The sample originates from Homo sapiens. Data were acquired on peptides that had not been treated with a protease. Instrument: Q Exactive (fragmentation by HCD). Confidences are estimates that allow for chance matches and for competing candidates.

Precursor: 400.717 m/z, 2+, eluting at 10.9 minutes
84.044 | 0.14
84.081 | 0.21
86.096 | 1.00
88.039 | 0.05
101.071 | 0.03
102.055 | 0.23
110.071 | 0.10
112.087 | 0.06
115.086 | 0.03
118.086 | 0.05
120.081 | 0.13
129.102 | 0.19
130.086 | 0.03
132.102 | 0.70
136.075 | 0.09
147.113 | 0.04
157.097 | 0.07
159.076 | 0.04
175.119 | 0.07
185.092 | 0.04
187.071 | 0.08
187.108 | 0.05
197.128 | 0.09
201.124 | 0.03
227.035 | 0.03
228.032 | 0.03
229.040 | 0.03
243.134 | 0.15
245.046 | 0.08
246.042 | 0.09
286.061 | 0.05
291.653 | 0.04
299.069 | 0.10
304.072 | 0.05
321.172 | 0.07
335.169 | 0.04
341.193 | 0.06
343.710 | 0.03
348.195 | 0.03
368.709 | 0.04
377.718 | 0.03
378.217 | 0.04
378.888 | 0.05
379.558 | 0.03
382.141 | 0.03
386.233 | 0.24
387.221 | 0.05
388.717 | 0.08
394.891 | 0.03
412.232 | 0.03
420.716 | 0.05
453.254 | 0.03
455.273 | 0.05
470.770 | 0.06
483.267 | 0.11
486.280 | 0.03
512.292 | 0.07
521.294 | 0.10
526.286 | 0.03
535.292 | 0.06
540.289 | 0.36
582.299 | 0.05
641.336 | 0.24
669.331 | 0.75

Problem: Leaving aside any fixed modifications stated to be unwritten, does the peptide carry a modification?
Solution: No, nothing to report.

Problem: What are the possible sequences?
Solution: SPRAAGEL (98%)

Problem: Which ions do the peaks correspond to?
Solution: 84.044 is immonium E-H2O; 86.096 is immonium L/I; 102.055 is immonium E; 112.087 is immonium R-NH3; 132.102 is y1; 157.097 is a2; 159.076 is internal GE-CO; 185.092 is b2; 187.071 is internal GE; 243.134 is y2-H2O; 335.169 is b7^2+; 341.193 is b3; 348.195 is y7-H2O^2+; 412.232 is b4; 453.254 is internal PRAAG; 455.273 is a5; 483.267 is b5; 512.292 is a6; 540.289 is b6; 582.299 is internal PRAAGE; 641.336 is a7; 669.331 is b7